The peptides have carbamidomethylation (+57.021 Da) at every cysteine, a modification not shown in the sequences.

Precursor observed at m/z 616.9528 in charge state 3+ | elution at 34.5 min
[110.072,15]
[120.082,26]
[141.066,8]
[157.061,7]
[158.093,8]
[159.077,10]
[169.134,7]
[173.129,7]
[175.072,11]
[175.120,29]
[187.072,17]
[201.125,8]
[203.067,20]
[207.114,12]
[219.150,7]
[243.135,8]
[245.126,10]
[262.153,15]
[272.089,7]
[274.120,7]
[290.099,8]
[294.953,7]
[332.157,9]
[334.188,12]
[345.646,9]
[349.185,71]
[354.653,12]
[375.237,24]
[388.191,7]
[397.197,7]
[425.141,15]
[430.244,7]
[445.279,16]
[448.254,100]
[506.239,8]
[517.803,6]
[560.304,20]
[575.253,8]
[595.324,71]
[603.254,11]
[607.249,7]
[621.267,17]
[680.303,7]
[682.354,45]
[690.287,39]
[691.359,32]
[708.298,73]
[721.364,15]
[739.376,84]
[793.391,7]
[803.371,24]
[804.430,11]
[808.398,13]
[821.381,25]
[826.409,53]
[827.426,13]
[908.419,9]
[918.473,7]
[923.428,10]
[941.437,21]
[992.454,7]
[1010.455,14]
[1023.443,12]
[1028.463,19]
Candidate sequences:
1) PVHGDDSLSDSGSFVSSR [99%]
PTMs: none
Elemental formula: C76H117N23O31
Mass error: +4.3 ppm
Share of listed intensity explained: 80%
From protein: DNA polymerase alpha catalytic subunit (POLA1, P09884)
Residues: 3-20
Neutral mass: 1847.837 Da
Matched peaks: immonium H 110.07, immonium F 120.08, int SS-H2O 157.06, y(1)-NH3 158.09, a(2) 169.13, int SL-CO 173.13, int SS 175.07, y(1) 175.12, int SL 201.13, int DS 203.07, y(2)-NH3 245.13, y(2) 262.15, int SDS-H2O 272.09, int SDS 290.10, y(3)-NH3 332.16, b(3) 334.19, b(7)-H2O^2 345.65, y(3) 349.19, b(7)^2 354.65, int HGDD 425.14, y(4)-H2O 430.24, y(4) 448.25, b(5) 506.24, y(5) 595.32, b(6)-H2O 603.25, b(6) 621.27, a(7) 680.30, y(6) 682.35, b(7)-H2O 690.29, b(7) 708.30, y(7)-H2O 721.36, y(7) 739.38, a(8) 793.39, b(8)-H2O 803.37, y(8)-H2O 808.40, b(8) 821.38, y(8) 826.41, b(9) 908.42, y(9)-H2O 923.43, y(9) 941.44, y(10)-H2O 1010.46, b(10) 1023.44, y(10) 1028.46

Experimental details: Biological source: Homo sapiens. Fragmentation was carried out by HCD.